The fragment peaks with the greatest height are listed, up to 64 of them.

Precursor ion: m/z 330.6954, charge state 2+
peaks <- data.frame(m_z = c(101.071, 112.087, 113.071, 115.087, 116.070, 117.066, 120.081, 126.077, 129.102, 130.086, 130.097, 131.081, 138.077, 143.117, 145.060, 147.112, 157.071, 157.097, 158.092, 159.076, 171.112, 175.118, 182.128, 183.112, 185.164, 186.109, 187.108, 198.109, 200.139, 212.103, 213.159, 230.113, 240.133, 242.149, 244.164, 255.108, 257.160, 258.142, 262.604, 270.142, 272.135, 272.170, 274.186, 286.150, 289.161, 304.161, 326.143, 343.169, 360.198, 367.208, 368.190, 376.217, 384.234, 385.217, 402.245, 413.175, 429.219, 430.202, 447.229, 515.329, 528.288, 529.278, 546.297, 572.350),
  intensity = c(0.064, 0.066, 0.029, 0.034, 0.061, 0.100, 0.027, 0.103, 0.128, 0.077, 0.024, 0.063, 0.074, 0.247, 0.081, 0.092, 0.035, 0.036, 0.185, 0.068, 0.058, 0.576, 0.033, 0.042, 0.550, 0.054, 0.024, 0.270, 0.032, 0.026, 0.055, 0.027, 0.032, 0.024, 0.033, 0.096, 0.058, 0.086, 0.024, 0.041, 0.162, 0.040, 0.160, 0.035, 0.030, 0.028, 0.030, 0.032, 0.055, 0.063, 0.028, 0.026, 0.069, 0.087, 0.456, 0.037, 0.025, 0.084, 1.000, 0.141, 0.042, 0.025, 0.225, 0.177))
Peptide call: LGSGAVR via the M+1 peak (confidence 95%)
Calculated mass: 658.3762 Da; Share of listed intensity explained: 35%; Cleavages seen: 5 of 6; Neutral mass: 659.376 Da (M+1 peak); Order taken from the database: G4-A5
Marked peaks: 175.118 [y1], 402.245 [y4], 143.117 [a2], 546.297 [y6], 158.092 [y1-NH3], 274.186 [y2], 385.217 [y4-NH3], 258.142 [b3], 384.234 [y4-H2O], 112.087 [immonium R-NH3], 257.160 [y2-NH3], 171.112 [b2], 528.288 [y6-H2O], 240.133 [b3-H2O], 368.190 [b5-H2O]

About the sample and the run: The study covers Mycobacterium tuberculosis and Homo sapiens. Recorded for this sample: material: blood plasma; extract: FASP tryptic digest. Proteolytic enzyme: trypsin. How were the spectra acquired? On Q Exactive, using HCD.